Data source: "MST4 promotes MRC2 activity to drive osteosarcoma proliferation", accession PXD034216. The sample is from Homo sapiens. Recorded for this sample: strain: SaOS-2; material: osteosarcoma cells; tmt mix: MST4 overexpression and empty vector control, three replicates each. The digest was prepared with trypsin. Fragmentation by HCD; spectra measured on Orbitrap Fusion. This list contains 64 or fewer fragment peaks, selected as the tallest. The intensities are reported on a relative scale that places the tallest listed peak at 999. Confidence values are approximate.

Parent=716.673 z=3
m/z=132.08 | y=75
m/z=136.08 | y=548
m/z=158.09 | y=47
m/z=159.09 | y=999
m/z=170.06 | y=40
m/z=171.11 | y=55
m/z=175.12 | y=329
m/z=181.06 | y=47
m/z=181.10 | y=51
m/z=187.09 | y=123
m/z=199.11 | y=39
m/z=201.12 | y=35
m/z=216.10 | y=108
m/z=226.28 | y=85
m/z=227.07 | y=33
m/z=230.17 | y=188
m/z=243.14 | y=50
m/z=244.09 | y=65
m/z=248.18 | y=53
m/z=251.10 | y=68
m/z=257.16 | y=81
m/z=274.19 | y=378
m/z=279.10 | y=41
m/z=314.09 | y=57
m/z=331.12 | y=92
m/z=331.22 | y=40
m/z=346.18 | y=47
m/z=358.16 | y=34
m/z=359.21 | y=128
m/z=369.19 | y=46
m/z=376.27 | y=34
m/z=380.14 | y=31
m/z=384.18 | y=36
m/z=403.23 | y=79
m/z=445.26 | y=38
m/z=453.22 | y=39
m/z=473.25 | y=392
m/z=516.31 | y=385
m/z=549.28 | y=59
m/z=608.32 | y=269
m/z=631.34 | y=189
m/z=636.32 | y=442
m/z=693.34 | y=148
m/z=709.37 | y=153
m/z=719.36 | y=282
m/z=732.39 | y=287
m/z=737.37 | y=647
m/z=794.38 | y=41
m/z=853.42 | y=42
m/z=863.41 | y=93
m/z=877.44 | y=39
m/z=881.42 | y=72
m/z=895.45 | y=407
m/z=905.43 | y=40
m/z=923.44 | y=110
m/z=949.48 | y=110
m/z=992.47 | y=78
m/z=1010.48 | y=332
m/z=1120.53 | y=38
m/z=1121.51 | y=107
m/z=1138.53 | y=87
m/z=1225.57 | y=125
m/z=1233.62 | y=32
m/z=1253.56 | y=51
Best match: (tmt)-ENYTWSQDYTDLEVR
Confidence: 0.99
Mods: a TMT 6/10/11-plex tag on the N-terminus; Chemical formula: C92[13C]4H139N22[15N]O33; Calculated monoisotopic mass: 2147.0010 Da; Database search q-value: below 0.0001; From protein: NudC domain-containing protein 3 (NUDCD3, Q8IVD9); Taxon: Homo sapiens; Precursor neutral mass: 2146.997 Da
Annotation: immonium Y = 136.08, y1-NH3 = 158.09, immonium W = 159.09, y1 = 175.12, int(SQ) = 216.10, tag ion = 230.17, int(LE) = 243.14, int(QD) = 244.09, int(DY-CO) = 251.10, y2-NH3 = 257.16, y2 = 274.19, int(DY) = 279.10, int(SQD) = 331.12, a1 = 331.22, int(DLE) = 358.16, b1 = 359.21, int(DYT) = 380.14, y3 = 403.23, a2 = 445.26, b2 = 473.25, y4 = 516.31, a3 = 608.32, y5 = 631.34, b3 = 636.32, a4 = 709.37, b4-H2O = 719.36, y6 = 732.39, b4 = 737.37, y7-H2O = 877.44, y7 = 895.45, b5-H2O = 905.43, b5 = 923.44, b6-H2O = 992.47, b6 = 1010.48, b7-H2O = 1120.53, b7-NH3 = 1121.51, b7 = 1138.53, y10 = 1225.57, b8 = 1253.56